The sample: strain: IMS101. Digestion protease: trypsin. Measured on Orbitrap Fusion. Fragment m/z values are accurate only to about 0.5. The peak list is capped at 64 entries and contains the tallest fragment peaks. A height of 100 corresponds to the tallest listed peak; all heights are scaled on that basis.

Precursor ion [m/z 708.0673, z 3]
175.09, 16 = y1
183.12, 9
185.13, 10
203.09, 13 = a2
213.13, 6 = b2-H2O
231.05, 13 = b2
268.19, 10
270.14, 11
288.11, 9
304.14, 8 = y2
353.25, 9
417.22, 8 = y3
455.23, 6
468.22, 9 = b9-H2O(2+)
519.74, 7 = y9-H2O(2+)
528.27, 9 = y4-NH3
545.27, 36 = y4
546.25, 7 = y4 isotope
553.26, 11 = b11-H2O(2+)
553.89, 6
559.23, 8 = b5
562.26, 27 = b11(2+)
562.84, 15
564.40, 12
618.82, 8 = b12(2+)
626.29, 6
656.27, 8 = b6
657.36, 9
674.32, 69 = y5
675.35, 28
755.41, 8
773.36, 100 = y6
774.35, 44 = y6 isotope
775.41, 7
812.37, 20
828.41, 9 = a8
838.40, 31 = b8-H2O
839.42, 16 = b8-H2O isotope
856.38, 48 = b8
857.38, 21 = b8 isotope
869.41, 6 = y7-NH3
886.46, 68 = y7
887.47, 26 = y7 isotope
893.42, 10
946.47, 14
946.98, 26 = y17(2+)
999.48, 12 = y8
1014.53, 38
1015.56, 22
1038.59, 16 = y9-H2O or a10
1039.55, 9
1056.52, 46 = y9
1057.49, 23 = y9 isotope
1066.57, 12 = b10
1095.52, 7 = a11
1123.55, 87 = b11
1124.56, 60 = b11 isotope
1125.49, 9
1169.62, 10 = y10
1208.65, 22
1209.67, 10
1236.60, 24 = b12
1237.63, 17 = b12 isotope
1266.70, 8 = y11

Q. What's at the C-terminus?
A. Arginine, i.e. R.

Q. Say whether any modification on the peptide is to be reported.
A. Modifications to report: none.

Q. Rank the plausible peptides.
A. TETARPVTPLGILVEQLER
Estimated confidence: very strong

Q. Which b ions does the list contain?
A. b2, b5, b6, b8, b10, b11 and b12.

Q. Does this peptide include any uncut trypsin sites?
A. There are none.

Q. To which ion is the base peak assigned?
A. Ion: y6. m/z: 773.36. Corresponds to the last 6 residues (VEQLER), charge 1+.

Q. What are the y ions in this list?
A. y1, y2, y3, y4, y5, y6, y7, y8, y9, y10, y11 and y17.